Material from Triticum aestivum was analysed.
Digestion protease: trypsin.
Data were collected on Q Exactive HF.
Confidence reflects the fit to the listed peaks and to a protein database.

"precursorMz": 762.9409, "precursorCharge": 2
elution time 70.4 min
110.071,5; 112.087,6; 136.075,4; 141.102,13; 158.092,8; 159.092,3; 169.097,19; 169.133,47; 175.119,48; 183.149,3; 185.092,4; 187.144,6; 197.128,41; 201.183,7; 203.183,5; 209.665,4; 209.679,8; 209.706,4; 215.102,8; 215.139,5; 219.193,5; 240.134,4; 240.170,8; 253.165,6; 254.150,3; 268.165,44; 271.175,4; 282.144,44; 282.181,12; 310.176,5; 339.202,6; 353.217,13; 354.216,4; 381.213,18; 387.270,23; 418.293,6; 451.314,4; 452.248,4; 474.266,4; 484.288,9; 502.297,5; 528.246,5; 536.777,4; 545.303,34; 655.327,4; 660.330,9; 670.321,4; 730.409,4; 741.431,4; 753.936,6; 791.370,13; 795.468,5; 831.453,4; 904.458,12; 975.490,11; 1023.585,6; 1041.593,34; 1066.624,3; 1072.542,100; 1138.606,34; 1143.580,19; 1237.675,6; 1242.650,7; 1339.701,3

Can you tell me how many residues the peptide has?
13 residues in total.

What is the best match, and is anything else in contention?
[+42.0106]-ATLRPLTVEDVLR, 0.99

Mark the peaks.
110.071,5 n/a; 112.087,6 imm(R-NH3); 136.075,4 n/a; 141.102,13 n/a; 158.092,8 y1-NH3; 159.092,3 n/a; 169.097,19 n/a; 169.133,47 n/a; 175.119,48 y1; 183.149,3 n/a; 185.092,4 n/a; 187.144,6 n/a; 197.128,41 n/a; 201.183,7 n/a; 203.183,5 n/a; 209.665,4 n/a; 209.679,8 n/a; 209.706,4 n/a; 215.102,8 b2; 215.139,5 n/a; 219.193,5 n/a; 240.134,4 n/a; 240.170,8 n/a; 253.165,6 n/a; 254.150,3 n/a; 268.165,44 n/a; 271.175,4 y2-NH3; 282.144,44 n/a; 282.181,12 n/a; 310.176,5 b3-H2O; 339.202,6 b6-NH3(2+); 353.217,13 n/a; 354.216,4 n/a; 381.213,18 n/a; 387.270,23 y3; 418.293,6 n/a; 451.314,4 n/a; 452.248,4 n/a; 474.266,4 n/a; 484.288,9 b4; 502.297,5 y4; 528.246,5 n/a; 536.777,4 n/a; 545.303,34 n/a; 655.327,4 PLTVED internal; 660.330,9 n/a; 670.321,4 n/a; 730.409,4 y6; 741.431,4 n/a; 753.936,6 parent-H2O(2+); 791.370,13 n/a; 795.468,5 b7; 831.453,4 y7; 904.458,12 n/a; 975.490,11 n/a; 1023.585,6 b9; 1041.593,34 y9; 1066.624,3 n/a; 1072.542,100 n/a; 1138.606,34 b10; 1143.580,19 n/a; 1237.675,6 b11; 1242.650,7 n/a; 1339.701,3 n/a

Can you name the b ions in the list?
b2, b4, b7, b9, b10 and b11.

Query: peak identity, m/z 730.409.
The ion observed at m/z 730.409 is y6. It represents the last 6 residues (VEDVLR), charge 1+.

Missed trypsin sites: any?
No missed cleavages.

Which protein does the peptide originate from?
Uncharacterized protein (LOC123092513, A0A3B6IS20), residues 2 to 14; the same sequence is also encoded elsewhere (other genes: 4).